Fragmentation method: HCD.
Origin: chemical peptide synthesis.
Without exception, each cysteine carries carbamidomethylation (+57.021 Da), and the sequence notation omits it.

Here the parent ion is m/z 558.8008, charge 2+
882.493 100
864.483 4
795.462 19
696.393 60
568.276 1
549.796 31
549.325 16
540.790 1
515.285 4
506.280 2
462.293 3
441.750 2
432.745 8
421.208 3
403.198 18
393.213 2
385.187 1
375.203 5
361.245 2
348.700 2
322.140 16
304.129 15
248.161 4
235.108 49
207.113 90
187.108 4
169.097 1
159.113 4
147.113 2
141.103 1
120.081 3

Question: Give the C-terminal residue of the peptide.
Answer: Residue: lysine (K).

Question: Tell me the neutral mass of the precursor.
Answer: 1115.587 Da, from (m/z − 1.00728) × 2.

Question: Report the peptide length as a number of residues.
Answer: It contains 10 residues.

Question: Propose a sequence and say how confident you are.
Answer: SFSVFSTLTK (almost certain, 99%)

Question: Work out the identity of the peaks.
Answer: y1 at 147.11 | y2 at 248.16 | y3 at 361.25 | y4 at 462.29 | y5 at 549.33 | y6 at 696.39 | y6++ at 348.70 | y7 at 795.46 | y8 at 882.49 | y8++ at 441.75 | y9++ at 515.29 | b2 at 235.11 | b3 at 322.14 | b4 at 421.21 | b5 at 568.28 | y8-H2O at 864.48 | y8-H2O++ at 432.75 | y9-H2O++ at 506.28 | b3-H2O at 304.13 | b4-H2O at 403.20 | a2 at 207.11 | a4 at 393.21 | precursor-H2O++ at 549.80 | internal SV-CO at 159.11 | internal SV-H2O at 169.10 | internal SV at 187.11 | Imm-F at 120.08

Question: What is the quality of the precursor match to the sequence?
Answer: The theoretical value, m/z 558.8004, yields a relative error of +0.7 ppm.